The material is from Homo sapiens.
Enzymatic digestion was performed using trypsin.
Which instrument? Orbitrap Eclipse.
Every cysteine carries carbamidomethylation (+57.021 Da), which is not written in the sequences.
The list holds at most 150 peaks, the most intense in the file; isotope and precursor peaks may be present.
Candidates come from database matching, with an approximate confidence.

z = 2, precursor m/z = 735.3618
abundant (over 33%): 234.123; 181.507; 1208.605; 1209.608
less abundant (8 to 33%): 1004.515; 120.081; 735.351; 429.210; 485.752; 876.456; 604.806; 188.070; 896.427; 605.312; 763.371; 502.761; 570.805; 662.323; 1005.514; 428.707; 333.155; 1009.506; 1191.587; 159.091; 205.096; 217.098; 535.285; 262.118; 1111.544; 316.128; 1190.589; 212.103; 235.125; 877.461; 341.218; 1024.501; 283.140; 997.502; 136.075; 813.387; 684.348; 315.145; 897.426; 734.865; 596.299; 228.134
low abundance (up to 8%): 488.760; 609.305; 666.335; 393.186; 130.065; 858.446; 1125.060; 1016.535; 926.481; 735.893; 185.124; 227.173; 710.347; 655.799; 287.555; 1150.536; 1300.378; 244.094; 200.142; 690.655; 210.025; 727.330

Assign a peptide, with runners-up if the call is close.
* NFPNAIEHTLQW - 99%

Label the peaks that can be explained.
205.096 -> y(1), 333.155 -> y(2), 684.348 -> y(5), 813.387 -> y(6), 926.481 -> y(7), 997.502 -> y(8), 1111.544 -> y(9), 1208.605 -> y(10), 604.806 -> y(10)^2+, 262.118 -> b(2), 1024.501 -> b(9), 315.145 -> y(2)-H2O, 316.128 -> y(2)-NH3, 429.210 -> y(3)-NH3, 666.335 -> y(5)-H2O, 1190.589 -> y(10)-H2O, 1191.587 -> y(10)-NH3, 596.299 -> y(10)-NH3^2+, 234.123 -> a(2), 212.103 -> int(PN), 283.140 -> int(PNA), 662.323 -> int(PNAIEH), 120.081 -> immonium F, 159.091 -> immonium W, 235.125 -> a(2) isotope, 605.312 -> y(10)^2+ isotope, 1209.608 -> y(10) isotope

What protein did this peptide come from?
Ubiquitin-like modifier-activating enzyme 1 (UBA1, P22314), residues 636 to 647.

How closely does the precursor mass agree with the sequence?
From the calculated m/z, 735.3622, an error of -0.6 ppm follows.

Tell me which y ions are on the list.
y1, y2, y5, y6, y7, y8, y9 and y10.